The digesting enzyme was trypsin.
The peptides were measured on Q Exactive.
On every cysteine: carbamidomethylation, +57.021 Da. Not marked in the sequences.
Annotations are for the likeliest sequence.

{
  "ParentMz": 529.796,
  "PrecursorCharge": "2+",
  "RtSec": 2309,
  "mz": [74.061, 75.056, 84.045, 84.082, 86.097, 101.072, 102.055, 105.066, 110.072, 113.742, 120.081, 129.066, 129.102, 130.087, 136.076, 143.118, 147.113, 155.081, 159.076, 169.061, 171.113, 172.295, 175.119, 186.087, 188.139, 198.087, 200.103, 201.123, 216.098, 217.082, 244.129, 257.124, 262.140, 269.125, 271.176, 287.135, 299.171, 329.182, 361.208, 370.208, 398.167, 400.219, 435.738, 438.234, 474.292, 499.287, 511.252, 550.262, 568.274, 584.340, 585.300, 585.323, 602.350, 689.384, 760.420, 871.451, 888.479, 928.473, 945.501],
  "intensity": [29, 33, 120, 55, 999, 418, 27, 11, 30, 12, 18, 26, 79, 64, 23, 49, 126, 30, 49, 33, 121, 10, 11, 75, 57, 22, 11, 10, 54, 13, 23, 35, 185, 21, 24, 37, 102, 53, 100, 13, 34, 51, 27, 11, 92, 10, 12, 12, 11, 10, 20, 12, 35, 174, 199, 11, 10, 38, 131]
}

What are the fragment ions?
147.113 (y1 +K) | 262.140 (y2 +D) | 361.208 (y3 +V) | 474.292 (y4 +L) | 602.350 (y5 +Q) | 689.384 (y6 +S) | 760.420 (y7 +A) | 888.479 (y8 +Q) | 945.501 (y9 +G) | 171.113 (b2 +LG) | 299.171 (b3 +Q) | 370.208 (b4 +A) | 585.300 (b6 +SQ) | 129.102 (y1-H2O) | 130.087 (y1-NH3) | 244.129 (y2-H2O) | 584.340 (y5-H2O) | 585.323 (y5-NH3) | 871.451 (y8-NH3) | 435.738 (y8-H2O++) | 928.473 (y9-NH3) | 568.274 (b6-NH3) | 143.118 (a2) | 271.176 (a3) | 159.076 (internal AS) | 186.087 (internal GQ) | 198.087 (internal SQ-H2O) | 200.103 (internal QA) | 216.098 (internal SQ) | 257.124 (internal GQA) | 269.125 (internal QAS-H2O) | 287.135 (internal QAS) | 329.182 (internal SQL) | 400.219 (internal ASQL) | 84.045 (immonium Q-NH3) | 84.082 (immonium K-NH3) | 86.097 (immonium L/I) | 101.072 (immonium Q)

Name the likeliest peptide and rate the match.
LGQASQLVDK [99%]

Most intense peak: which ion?
m/z 86.097, ion immonium L/I, the immonium ion of leucine or isoleucine.

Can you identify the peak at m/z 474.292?
You are looking at y4 at m/z 474.292, which corresponds to the last 4 residues (LVDK), charge 1+.

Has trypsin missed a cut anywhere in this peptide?
Missed sites: 0.